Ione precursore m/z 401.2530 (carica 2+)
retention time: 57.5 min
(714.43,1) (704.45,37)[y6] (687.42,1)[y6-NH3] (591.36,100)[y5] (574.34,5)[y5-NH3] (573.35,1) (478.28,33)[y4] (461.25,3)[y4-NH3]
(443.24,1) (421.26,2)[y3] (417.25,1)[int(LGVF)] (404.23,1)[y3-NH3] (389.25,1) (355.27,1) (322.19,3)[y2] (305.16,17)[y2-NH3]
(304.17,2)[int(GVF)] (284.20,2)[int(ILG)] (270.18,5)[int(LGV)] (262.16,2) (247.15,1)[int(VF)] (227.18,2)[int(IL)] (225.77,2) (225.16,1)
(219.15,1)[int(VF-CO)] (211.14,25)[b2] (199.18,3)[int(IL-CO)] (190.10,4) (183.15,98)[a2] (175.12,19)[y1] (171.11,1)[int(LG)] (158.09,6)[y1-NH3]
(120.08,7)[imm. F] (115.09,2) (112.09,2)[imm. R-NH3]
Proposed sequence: PILGVFR, probability 0.95
Error: +0.7 ppm
Share of listed intensity explained: 96%
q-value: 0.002
Specificity: one end was not made by the enzyme
Order not shown by the fragments: none

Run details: Species of origin: Triticum aestivum. Enzyme: trypsin. Fragmentation | HCD.